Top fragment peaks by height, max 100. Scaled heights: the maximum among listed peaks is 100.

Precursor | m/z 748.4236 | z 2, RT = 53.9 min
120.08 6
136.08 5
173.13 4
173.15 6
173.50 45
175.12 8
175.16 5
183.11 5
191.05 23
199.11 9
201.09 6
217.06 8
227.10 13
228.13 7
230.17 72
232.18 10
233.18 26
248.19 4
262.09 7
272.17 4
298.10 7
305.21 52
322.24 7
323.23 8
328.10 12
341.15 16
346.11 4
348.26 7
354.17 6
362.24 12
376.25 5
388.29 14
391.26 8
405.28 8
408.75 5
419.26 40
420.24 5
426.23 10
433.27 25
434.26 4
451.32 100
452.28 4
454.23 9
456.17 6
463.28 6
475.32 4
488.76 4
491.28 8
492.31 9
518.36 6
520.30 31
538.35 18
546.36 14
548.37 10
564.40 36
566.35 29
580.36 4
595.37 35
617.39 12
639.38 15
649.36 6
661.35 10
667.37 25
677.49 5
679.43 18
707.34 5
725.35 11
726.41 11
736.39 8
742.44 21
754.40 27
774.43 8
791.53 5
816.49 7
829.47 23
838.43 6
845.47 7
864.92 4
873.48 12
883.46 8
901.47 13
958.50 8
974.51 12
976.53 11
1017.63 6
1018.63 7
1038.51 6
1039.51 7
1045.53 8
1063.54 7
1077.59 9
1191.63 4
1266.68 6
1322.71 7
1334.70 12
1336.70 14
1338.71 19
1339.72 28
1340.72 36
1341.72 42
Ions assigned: 451.32 is y1 | 538.35 is y2 | 595.37 is y3 | 742.44 is y4 | 829.47 is y5 | 976.53 is y6 | 1077.59 is y7 | 419.26 is b1 | 520.30 is b2 | 667.37 is b3 | 754.40 is b4 | 901.47 is b5 | 958.50 is b6 | 1045.53 is b7 | 649.36 is b3-H2O | 736.39 is b4-H2O | 883.46 is b5-H2O | 391.26 is a1 | 492.31 is a2 | 639.38 is a3 | 726.41 is a4 | 873.48 is a5 | 120.08 is imm. F | 305.21 is cleaved tag
Possible identities: {"(tmtpro)-NTFSFGSK(tmtpro)": "99%"}
Precursor error: -0.1 ppm | Intensity explained: 36% | Backbone bonds with an ion: 7 of 7 | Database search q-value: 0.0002 | Protein match: E3 SUMO-protein ligase RanBP2 (Ranbp2, A0A8I5YC36) | Residues: 1095-1102 | Protein's organism: Rattus norvegicus | Residues whose order the peaks leave open: none

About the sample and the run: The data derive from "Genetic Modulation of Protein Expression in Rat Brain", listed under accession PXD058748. Species of origin: Rattus norvegicus. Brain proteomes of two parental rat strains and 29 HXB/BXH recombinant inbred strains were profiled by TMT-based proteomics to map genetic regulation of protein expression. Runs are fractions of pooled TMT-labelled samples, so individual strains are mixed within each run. Recorded for this sample: material: whole brain. Digestion: trypsin. Instrument: Orbitrap Fusion (fragmentation by HCD).